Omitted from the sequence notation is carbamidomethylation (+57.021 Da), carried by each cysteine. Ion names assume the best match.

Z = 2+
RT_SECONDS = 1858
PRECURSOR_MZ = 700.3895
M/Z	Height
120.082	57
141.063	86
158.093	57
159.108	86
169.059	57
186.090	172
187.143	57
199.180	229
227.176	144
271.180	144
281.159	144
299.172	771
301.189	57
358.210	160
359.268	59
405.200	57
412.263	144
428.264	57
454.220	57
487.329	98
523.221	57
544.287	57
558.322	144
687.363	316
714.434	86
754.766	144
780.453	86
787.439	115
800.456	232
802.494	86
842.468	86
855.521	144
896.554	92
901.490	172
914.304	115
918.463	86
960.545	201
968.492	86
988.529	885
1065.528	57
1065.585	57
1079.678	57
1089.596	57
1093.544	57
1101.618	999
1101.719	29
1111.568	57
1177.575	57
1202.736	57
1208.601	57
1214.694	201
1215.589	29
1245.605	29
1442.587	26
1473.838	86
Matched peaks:
  301.189 y3 +PGK
  358.210 y4 +G
  558.322 y6 +SL
  687.363 y7 +E
  800.456 y8 +I
  901.490 y9 +T
  988.529 y10 +S
  1101.618 y11 +L
  1214.694 y12 +I
  186.090 b2 +NA
  299.172 b3 +I
  412.263 b4 +L
  842.468 b8
  169.059 b2-NH3
  281.159 b3-H2O
  158.093 a2
  271.180 a3
  199.180 int IL-CO
  227.176 int IL
Candidate peptides:
1. NAILSTIESLGPGK (90%)
Modified residues: none
Formula: C61H106N16O21
Precursor error: -5.3 ppm
Backbone bonds with an ion: 9 of 13
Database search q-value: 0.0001
Observed mass: 1398.764 Da

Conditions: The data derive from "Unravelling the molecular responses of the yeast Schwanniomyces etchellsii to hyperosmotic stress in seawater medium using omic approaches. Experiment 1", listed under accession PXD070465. Recorded for this sample: organism: Schwanniomyces etchellsii; strain: CECT 11406; material: yeast cells. Proteolytic enzyme: trypsin. Data were collected on TripleTOF 6600+.